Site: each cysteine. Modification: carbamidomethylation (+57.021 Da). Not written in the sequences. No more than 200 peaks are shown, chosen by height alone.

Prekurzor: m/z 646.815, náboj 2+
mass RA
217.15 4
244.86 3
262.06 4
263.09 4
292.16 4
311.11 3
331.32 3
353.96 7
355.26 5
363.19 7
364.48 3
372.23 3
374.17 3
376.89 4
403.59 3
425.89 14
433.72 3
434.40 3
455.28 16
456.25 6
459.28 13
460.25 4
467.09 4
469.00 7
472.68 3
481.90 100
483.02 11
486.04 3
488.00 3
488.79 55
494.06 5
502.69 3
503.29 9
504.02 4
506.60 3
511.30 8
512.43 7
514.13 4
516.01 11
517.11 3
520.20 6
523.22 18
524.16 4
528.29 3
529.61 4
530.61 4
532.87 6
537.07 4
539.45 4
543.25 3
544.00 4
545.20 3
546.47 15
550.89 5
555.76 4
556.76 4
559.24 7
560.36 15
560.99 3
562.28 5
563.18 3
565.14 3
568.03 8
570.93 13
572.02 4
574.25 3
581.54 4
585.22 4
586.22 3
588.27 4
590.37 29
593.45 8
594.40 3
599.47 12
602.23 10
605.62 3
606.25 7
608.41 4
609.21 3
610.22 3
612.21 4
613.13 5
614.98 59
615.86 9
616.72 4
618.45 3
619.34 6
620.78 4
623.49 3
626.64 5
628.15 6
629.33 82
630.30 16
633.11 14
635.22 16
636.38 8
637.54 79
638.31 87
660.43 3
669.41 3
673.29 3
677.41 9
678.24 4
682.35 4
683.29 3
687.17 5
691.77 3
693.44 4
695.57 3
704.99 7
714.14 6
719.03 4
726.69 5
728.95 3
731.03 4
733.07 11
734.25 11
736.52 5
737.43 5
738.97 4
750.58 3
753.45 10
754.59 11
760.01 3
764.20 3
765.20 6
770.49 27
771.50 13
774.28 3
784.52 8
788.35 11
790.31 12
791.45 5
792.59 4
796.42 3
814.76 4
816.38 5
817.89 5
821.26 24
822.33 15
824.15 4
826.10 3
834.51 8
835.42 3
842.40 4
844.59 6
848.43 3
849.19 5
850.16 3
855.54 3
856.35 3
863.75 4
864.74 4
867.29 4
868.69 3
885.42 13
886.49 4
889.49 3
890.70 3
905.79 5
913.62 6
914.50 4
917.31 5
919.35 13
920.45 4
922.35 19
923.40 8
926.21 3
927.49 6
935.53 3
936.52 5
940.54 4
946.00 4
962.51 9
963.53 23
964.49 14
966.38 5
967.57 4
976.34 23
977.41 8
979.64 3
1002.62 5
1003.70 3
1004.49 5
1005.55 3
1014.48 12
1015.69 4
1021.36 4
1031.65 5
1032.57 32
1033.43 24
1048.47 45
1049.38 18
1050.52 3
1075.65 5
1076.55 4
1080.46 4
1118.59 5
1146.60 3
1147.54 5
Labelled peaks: 217.15 = a2; 331.32 = y3; 374.17 = b3; 503.29 = b4; 590.37 = y10++; 637.54 = prec-H2O++; 734.25 = b6; 790.31 = y7; 791.45 = y7 isotope; 919.35 = y8; 920.45 = y8 isotope; 962.51 = b8; 1048.47 = y9; 1049.38 = y9 isotope; 1146.60 = b10
Likeliest peptide: LMEECADIIAK
Probability correct: 99%
Competing matches: -
Modifications: only the fixed ones; Chemical formula: C54H93N13O19S2; Monoisotopic mass: 1291.6152 Da; Share of listed intensity explained: 14%; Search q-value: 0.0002; Species: Ceratopteris richardii; Observed mass: 1291.615 Da; Residues whose order the peaks leave open: C5-A6, D7-I8, I9-A10

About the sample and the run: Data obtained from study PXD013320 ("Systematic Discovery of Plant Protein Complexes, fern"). Origin (species): Ceratopteris richardii. Conditions of this sample: run type: fraction series; material: frond extract; extract: native extract, size exclusion chromatography. Peptides were generated by digestion with trypsin. Instrument for these spectra: Orbitrap Fusion. Fragment m/z values are accurate only to about 0.5.